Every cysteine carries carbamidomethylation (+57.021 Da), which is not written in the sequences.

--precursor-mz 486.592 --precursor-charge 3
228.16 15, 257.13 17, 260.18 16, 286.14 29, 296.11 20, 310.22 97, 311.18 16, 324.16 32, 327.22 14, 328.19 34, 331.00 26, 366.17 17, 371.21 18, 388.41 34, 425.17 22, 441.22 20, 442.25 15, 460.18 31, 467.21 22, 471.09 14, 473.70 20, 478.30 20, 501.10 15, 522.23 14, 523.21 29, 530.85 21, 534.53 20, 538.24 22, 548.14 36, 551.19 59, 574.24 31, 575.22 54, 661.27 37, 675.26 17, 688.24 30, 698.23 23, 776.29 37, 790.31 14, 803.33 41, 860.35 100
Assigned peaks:
| m/z | ion |
|---|---|
| 260.18 | y2 +LK |
| 574.24 | y6 |
| 661.27 | y7 +S |
| 790.31 | y8 +E |
| 460.18 | y9(2+) +Q |
| 257.13 | b3 +NAA |
| 328.19 | b4 +A |
| 441.22 | b5 +I |
| 471.09 | b10(2+) |
| 522.23 | b6-18 |
| 523.21 | b6-17 |
| 331.00 | y7(2+) or y3 |
Putative IDs:
* NAAAIVQESGADALK, firm
PTMs: none
Chemical formula: C61H104N18O23
Theoretical neutral mass: 1456.7522 Da
Intensity explained: 25%
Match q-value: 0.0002
Taxon: Bacillus subtilis
Neutral mass: 1456.754 Da

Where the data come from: Sample: Bacillus subtilis subsp. subtilis NCIB 3610 = ATCC 6051 = DSM 10. Recorded for this sample: strain: NCIB 3610; material: pellicle biofilm cells; time: 32 h. Proteins were digested with trypsin. Fragmentation | HCD. Low-resolution MS/MS; allow 0.5 m/z on fragment masses.